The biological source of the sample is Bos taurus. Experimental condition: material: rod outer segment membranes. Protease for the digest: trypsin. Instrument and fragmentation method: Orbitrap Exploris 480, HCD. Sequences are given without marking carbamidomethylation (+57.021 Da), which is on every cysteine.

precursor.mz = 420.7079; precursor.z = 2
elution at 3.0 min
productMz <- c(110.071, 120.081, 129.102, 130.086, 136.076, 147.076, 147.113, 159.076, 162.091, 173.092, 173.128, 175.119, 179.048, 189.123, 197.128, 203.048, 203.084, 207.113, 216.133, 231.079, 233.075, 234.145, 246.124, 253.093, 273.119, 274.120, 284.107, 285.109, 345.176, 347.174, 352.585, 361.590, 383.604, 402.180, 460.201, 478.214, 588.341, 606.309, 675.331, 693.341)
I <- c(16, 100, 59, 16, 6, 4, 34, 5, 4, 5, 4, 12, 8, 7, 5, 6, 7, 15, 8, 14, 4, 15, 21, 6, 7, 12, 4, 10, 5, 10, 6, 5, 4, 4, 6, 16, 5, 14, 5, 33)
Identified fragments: -
Ranked matches: unidentified
Measured neutral mass: 839.401 Da